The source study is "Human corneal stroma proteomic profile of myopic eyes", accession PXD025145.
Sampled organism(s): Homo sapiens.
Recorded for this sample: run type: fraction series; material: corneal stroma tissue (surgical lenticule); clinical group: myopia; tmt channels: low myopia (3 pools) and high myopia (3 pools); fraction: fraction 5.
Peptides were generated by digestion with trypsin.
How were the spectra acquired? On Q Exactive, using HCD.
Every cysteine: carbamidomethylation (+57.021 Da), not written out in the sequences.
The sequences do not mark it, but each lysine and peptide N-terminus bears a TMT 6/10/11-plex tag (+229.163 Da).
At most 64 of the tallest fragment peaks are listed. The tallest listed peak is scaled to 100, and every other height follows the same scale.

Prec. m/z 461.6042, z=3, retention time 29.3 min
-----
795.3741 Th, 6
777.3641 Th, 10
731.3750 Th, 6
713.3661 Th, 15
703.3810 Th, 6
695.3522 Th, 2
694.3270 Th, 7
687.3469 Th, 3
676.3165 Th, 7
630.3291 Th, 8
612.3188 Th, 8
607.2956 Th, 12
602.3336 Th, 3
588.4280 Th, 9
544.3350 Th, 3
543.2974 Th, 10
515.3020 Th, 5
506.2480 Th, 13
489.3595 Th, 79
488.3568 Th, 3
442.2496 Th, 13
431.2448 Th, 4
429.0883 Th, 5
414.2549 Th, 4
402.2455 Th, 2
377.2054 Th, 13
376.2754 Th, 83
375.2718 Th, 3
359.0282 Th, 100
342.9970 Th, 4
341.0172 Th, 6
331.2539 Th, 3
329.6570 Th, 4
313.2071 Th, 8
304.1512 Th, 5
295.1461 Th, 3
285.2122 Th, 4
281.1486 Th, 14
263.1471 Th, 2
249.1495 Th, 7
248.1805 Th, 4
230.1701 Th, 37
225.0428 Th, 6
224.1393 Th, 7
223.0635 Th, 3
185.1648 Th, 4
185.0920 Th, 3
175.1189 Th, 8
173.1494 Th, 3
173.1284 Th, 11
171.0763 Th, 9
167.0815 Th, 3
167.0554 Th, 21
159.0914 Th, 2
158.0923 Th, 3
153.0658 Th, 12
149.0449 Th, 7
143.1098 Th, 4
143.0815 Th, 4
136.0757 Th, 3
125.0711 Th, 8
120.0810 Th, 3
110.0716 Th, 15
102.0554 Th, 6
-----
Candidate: M[+15.9949]ETSTVLK
Probability correct: 99%
Runners-up: none
Modifications: oxidation on M1 | Bond coverage: 7 of 7 | Source protein: Collagen alpha-1(XII) chain (COL12A1, Q99715) | Protein positions: 1435-1442 | Organism: Homo sapiens | Residues whose order the peaks leave open: none
Peak identities:
- 102.0554: imm E
- 230.1701: whole tag
- 376.2754: y1
- 377.2054: b1
- 442.2496: b2-64
- 489.3595: y2
- 506.2480: b2
- 543.2974: b3-64
- 588.4280: y3
- 607.2956: b3
- 630.3291: b4-64
- 676.3165: b4-18
- 694.3270: b4
- 731.3750: b5-64
- 777.3641: b5-18
- 795.3741: b5